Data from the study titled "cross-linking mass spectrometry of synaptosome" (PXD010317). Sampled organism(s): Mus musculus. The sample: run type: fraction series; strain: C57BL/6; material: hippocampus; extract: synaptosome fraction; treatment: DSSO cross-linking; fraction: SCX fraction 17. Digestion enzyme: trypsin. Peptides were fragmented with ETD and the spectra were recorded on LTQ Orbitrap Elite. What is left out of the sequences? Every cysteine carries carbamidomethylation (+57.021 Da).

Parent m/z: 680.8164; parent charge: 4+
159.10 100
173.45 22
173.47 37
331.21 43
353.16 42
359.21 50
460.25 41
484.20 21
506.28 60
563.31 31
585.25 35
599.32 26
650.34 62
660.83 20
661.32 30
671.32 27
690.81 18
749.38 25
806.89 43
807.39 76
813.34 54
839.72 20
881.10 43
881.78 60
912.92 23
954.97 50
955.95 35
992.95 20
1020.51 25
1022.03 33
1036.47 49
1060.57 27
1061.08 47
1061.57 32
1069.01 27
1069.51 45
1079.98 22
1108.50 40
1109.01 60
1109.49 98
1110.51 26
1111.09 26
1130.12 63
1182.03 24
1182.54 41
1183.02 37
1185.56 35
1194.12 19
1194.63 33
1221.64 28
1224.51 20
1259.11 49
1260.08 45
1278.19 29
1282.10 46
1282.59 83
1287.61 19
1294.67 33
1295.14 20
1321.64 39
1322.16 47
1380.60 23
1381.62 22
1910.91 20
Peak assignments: 159.10 (z1 +R), 359.21 (z3 +TV), 506.28 (z4 +F), 563.31 (z5 +G), 650.34 (z6 +S), 671.32 (z12 2+), 749.38 (z13 2+ +R), 806.89 (z14 2+ +D), 954.97 (z17 2+ +APQ), 1069.01 (z19 2+ +MP), 353.16 (c3 +MGF), 484.20 (c4 +M), 585.25 (c5 +T), 813.34 (c7 +MP), 1109.49 (c10 +APQ), 1224.51 (c11 +D), 1380.60 (c12 +R), 690.81 (c12 2+), 912.92 (c16 2+), 992.95 (c17 2+ +C), 1036.47 (c18 2+ +S), 1079.98 (c19 2+ +S), 1108.50 (c20 2+ +G), 1182.03 (c21 2+ +F), 1282.10 (c23 2+ +TV), 807.39 (z14 2+ isotope), 1069.51 (z19 2+ isotope), 1109.01 (c20 2+ isotope), 1182.54 (c21 2+ isotope)
Proposed peptide: MGFMTMPAPQDRLPHPCSSGFTVR (almost certain)
Elemental formula: C117H182N34O33S4; Monoisotopic mass: 2719.2491 Da; Mass error: -4.6 ppm; Bonds covered: 14 of 23; Species: Mus musculus; Measured neutral mass: 2719.236 Da; Order not shown by the fragments: M1-F3, M6-P7, A8-Q10, L13-P16, T22-V23